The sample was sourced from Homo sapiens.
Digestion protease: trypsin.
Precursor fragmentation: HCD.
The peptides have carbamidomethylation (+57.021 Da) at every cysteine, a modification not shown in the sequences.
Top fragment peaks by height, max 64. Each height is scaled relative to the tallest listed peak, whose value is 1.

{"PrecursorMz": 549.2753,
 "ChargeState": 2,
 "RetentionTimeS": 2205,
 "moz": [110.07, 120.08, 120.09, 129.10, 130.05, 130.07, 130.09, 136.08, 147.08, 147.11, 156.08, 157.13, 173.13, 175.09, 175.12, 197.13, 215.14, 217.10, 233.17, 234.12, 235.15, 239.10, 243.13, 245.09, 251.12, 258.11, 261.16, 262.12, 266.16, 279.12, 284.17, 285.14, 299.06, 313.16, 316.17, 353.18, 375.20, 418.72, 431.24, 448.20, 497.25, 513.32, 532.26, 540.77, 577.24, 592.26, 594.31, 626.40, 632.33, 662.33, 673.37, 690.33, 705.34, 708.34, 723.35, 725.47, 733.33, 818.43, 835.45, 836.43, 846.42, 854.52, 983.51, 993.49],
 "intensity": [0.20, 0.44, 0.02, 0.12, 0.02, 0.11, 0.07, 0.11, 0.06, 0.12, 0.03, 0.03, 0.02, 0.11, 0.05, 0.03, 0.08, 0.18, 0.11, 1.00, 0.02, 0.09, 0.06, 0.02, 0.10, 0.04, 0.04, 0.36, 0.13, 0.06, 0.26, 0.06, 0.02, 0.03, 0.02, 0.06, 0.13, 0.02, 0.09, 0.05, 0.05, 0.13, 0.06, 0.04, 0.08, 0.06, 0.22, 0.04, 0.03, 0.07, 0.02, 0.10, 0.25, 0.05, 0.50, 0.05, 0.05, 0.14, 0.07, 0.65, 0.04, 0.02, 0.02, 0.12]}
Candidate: NFIQ(+0.98)YFHK [almost certain, 99%]
Modified residues: deamidation on Q4
Formula: C54H72N12O13
Theoretical neutral mass: 1096.5342 Da
Mass error: +1.7 ppm
Explained intensity: 66%
Bond coverage: 7 of 7
Protein: Eukaryotic translation initiation factor 3 subunit L (EIF3L, Q9Y262)
Residues: 54-61
Species: Homo sapiens
Measured neutral mass: 1096.536 Da
Order taken from the database: none
Fragment annotation:
Imm-H	110.07
Imm-F	120.08
y1-H2O	129.10
y1-NH3	130.09
Imm-Y	136.08
y1	147.11
int(IQ(+0.98)-CO)	215.14
int(FI-CO)	233.17
a2	234.12
int(IQ(+0.98))	243.13
b2-NH3	245.09
int(FI)	261.16
b2	262.12
y2-H2O	266.16
y2	284.17
int(FH)	285.14
b3	375.20
y6++	418.72
y3	431.24
precursor-NH3++	540.77
int(Q(+0.98)YFH)	577.24
y4	594.31
y5	723.35
y6	836.43
y7	983.51